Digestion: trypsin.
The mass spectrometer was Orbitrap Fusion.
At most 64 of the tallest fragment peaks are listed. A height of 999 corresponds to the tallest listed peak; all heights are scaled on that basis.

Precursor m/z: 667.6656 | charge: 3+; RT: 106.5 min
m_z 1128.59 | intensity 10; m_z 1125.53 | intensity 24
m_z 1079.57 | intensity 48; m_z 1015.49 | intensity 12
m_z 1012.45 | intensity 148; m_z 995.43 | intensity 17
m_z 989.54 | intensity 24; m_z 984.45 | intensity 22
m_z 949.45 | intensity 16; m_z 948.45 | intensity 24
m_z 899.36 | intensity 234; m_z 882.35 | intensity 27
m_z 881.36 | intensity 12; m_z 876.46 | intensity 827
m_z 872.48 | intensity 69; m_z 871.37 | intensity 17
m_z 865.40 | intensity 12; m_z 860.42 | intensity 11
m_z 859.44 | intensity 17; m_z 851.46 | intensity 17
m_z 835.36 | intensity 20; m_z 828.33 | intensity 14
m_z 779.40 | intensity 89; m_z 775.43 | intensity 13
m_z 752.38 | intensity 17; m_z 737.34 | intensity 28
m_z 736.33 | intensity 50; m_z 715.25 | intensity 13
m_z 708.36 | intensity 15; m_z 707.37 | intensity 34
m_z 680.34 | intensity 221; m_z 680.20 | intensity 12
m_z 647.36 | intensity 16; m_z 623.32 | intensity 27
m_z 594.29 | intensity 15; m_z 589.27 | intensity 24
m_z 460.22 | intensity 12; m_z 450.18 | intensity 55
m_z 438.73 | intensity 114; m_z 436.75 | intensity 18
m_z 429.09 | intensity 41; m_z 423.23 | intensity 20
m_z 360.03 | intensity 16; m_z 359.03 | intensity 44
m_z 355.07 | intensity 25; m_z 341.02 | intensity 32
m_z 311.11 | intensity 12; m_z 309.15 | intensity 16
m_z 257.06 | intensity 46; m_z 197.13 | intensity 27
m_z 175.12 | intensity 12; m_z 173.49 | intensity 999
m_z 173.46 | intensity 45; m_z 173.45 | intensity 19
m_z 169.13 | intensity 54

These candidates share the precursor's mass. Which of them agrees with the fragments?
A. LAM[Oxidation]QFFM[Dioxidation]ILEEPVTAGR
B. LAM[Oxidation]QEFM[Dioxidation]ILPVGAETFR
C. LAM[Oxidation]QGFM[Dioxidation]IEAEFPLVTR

B
Totals of matched b and y ions: 2 for A, 14 for B and 2 for C.

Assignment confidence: good
Interpreted peaks: 876.46: y_8, 899.36: b_7, 680.34: y_6, 1012.45: b_8, 438.73: y_8++, 779.40: y_7, 169.13: internal PV-CO, 736.33: b_6, 197.13: internal PV, 623.32: y_5, 589.27: b_5, 989.54: y_9, 948.45: b_8-CH4SO, 1125.53: b_9, 984.45: a_8, 423.23: y_3, 835.36: b_7-CH4SO, 995.43: b_8-NH3, 871.37: a_7, 460.22: b_4, 881.36: b_7-H2O, 175.12: y_1, 311.11: internal FM[Dioxidation]